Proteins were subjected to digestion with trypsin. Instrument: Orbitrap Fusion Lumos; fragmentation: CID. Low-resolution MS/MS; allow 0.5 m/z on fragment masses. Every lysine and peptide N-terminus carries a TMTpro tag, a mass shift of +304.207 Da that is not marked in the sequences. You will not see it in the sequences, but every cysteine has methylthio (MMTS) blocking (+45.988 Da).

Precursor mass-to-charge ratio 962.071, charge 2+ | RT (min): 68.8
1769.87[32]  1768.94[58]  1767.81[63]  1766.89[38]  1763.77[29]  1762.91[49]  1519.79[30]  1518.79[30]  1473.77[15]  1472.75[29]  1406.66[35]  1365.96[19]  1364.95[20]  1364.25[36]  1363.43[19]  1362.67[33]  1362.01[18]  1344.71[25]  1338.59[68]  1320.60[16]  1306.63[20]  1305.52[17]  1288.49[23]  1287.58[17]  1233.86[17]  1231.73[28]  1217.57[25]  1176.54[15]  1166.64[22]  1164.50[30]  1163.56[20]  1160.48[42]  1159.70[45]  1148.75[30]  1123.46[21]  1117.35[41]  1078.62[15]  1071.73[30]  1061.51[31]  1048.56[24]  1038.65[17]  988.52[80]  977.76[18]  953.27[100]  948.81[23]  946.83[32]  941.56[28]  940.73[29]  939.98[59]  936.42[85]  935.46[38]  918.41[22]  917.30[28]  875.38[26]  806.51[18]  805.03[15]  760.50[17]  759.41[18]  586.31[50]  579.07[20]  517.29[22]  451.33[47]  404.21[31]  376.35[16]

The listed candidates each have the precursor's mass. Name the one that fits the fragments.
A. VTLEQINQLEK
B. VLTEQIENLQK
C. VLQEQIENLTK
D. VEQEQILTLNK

Candidate B. Series b and y, matched ions: 11 for A, 18 for B, 7 for C and 6 for D.

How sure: confident
Marked peaks: y1 +K = 451.33; y4 +NLQ = 806.51; y5 +E = 935.46; y6 +I = 1048.56; y7 +Q = 1176.54; y8 +E = 1305.52; y9 +T = 1406.66; y10 +L = 1519.79; b1 +V = 404.21; b2 +L = 517.29; b5 +TEQ = 875.38; b6 +I = 988.52; b8 +EN = 1231.73; b9 +L = 1344.71; b10 +Q = 1472.75; y8-H2O = 1287.58; a1 = 376.35; precursor-H2O^2+ = 953.27; b10 isotope = 1473.77